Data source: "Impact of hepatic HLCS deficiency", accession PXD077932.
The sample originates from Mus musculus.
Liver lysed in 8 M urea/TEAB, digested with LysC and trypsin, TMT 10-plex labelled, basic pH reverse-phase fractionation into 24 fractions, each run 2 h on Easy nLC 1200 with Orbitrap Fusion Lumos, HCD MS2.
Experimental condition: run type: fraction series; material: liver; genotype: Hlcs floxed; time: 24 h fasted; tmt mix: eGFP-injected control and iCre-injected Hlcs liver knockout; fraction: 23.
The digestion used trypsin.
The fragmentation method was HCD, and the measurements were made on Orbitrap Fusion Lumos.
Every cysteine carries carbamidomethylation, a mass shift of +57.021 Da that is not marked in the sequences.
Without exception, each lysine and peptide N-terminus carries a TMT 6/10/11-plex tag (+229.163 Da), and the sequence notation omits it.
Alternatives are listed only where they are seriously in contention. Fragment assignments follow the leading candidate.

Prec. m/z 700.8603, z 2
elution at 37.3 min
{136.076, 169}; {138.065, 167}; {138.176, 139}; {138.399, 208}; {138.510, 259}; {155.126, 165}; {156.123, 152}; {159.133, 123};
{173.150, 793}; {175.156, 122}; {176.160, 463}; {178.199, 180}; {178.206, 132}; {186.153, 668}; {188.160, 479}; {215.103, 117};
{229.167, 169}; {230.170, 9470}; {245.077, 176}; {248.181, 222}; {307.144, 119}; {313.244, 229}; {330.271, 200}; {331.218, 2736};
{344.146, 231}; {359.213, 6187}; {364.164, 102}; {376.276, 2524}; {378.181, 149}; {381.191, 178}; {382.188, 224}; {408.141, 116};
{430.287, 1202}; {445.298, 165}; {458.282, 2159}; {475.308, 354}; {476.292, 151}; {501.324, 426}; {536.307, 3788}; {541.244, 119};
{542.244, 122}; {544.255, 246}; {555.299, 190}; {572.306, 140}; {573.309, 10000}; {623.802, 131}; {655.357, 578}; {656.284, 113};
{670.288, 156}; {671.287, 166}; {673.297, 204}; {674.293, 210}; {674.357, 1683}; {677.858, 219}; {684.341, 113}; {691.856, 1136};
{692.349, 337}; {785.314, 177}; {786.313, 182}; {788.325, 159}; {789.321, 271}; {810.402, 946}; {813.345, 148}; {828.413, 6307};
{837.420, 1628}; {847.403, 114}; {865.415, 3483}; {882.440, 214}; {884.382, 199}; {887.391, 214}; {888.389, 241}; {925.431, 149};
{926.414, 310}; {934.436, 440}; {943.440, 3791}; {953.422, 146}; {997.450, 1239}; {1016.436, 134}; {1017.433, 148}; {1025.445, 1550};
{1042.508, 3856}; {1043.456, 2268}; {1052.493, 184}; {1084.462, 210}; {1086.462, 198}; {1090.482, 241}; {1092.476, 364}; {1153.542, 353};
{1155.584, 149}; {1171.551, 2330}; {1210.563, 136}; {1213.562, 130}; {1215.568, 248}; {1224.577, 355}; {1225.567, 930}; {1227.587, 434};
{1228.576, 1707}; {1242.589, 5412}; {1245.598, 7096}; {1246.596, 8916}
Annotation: y1+ at 376.276, y2+ at 536.307, y4+ at 828.413, y5+ at 943.440, y6+ at 1042.508, b1+ at 359.213, b2+ at 458.282, b3+ at 573.309, b5+ at 865.415, b6+ at 1025.445, y4-H2O+ at 810.402, y5-H2O+ at 925.431, y5-NH3+ at 926.414, b3-H2O+ at 555.299, b4-H2O+ at 684.341, b5-H2O+ at 847.403, a1+ at 331.218, a2+ at 430.287, a5+ at 837.420, a6+ at 997.450, prec-H2O++ at 691.856, prec-NH3++ at 692.349, int. VD at 215.103, int. DE at 245.077, int. VDE at 344.146, int. DEY at 408.141, Imm-Y at 136.076, cleaved tag at 230.170
ID: EVDEYCK
Probability correct: 95%
Could also be: none
Molecular formula: C55[13C]8H99N11[15N]2O20S
Intensity explained: 59%
Bonds covered: 5 of 6
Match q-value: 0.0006
Species: Mus musculus
Stretches of unproven order: E4-Y5